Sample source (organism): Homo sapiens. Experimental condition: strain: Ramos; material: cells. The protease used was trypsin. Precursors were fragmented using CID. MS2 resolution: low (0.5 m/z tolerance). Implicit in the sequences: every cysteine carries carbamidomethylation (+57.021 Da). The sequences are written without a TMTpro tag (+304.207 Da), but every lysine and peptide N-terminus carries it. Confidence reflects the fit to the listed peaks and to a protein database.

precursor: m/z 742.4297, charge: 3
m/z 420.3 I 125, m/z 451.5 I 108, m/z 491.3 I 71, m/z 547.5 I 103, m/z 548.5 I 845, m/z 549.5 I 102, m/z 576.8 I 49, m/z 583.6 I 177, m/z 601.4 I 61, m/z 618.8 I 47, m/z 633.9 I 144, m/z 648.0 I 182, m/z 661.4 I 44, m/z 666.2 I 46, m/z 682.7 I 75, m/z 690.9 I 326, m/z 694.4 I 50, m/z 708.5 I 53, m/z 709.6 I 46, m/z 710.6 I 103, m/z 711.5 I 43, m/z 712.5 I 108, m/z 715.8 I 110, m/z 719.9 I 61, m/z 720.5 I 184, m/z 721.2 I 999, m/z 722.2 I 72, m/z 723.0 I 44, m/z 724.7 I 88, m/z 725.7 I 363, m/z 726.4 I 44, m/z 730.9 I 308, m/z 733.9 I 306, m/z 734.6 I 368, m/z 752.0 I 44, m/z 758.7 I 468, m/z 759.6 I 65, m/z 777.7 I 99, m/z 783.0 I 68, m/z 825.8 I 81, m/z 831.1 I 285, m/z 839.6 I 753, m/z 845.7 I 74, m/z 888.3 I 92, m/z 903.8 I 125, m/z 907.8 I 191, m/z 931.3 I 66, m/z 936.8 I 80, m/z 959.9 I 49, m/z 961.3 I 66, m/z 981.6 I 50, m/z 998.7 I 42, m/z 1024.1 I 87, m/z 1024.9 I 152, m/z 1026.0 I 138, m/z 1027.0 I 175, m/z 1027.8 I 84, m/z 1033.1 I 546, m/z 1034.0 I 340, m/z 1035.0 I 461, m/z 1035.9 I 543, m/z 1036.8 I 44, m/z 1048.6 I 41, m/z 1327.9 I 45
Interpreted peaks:
- y1 +K, 451.5
- y2 +P, 548.5
- y3 +L, 661.4
- y4 +P, 758.7
- y5 +S, 845.7
- y6 +N, 959.9
- y11 2+, 903.8
- b1 +D, 420.3
- b3 +KE, 981.6
- b3 2+, 491.3
- b6 2+ +NGN, 633.9
- b7 2+ +N, 690.9
- b8 2+ +S, 734.6
- b9 2+ +P, 783.0
- b10 2+ +L, 839.6
- b11 2+ +P, 888.3
- b8-H2O 2+, 725.7
- y2 isotope, 549.5
- y4 isotope, 759.6
Shortlist:
1. DKENGNNSPLPK (99%)
Elemental formula: C78[13C]21H164N20[15N]6O30
Calculated mass: 2224.2633 Da
Bond coverage: 8 of 11
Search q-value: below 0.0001
Source protein: Protein FAM117B (FAM117B, Q6P1L5)
Location: 442-453
Taxon: Homo sapiens
Neutral mass: 2224.267 Da
Residues the ladder does not order: K2-E3, N4-N6